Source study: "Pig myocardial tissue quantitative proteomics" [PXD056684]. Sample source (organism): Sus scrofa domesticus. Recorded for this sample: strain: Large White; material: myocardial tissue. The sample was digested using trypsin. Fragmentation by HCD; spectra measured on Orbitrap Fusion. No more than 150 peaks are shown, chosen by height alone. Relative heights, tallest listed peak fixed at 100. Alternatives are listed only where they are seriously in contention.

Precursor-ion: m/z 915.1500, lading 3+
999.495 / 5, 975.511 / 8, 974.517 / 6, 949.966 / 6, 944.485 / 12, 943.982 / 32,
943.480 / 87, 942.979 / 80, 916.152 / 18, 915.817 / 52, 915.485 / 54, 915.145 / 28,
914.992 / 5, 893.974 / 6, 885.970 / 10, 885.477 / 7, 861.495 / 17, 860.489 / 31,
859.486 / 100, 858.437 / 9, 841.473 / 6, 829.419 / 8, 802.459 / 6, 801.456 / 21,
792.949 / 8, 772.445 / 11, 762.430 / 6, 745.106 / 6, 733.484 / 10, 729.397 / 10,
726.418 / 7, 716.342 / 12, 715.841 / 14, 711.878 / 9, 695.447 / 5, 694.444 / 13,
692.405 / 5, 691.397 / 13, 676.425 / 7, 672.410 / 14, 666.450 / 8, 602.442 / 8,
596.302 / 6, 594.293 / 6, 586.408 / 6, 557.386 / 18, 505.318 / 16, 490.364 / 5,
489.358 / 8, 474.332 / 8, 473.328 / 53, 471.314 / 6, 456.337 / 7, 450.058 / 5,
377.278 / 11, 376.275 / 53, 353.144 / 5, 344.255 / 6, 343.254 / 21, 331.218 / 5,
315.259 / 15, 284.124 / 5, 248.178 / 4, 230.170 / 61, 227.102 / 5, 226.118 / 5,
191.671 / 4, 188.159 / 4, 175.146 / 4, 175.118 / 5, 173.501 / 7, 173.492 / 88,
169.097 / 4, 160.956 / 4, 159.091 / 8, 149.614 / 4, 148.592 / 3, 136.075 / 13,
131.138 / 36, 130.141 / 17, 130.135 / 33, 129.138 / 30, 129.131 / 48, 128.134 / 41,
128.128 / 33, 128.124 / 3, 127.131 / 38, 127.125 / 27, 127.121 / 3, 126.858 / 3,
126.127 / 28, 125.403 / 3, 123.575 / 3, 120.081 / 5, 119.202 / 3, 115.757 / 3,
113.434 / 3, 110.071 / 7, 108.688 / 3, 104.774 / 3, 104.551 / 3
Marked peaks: 376.275 y1, 505.318 y2, 691.397 y3, 762.430 y4, 859.486 y5, 974.517 y6, 792.949 y11²⁺, 343.254 b1, 471.314 b2, 729.397 b4, 858.437 b5, 715.841 b9²⁺, 942.979 b13²⁺, 841.473 y5-H2O, 315.259 a1, 915.145 precursor³⁺, 169.097 int PA, 284.124 int DPA, 159.091 immonium W, 230.170 cleaved tag, 126.127 reporter, 127.121 reporter, 127.125 reporter, 127.131 reporter, 128.124 reporter, 128.128 reporter, 128.134 reporter, 129.131 reporter, 129.138 reporter, 130.135 reporter, 130.141 reporter, 131.138 reporter, 344.255 b1 13C, 377.278 y1 13C, 692.405 y3 13C, 716.342 b9²⁺ 13C, 860.489 y5 13C, 861.495 y5 13C2, 915.485 precursor³⁺ 13C, 915.817 precursor³⁺ 13C2, 916.152 precursor³⁺ 13C3, 943.480 b13²⁺ 13C, 943.982 b13²⁺ 13C2, 944.485 b13²⁺ 13C3
Proposed peptide: [+229.1629]-IQEEEWDRDLLLDPAWEK[+229.1629]
P(correct): 99%
Elemental formula: C119[13C]8H193N27[15N]2O38 | Precursor error: +0.4 ppm | Cleavages seen: 12 of 17 | Observed mass: 2742.428 Da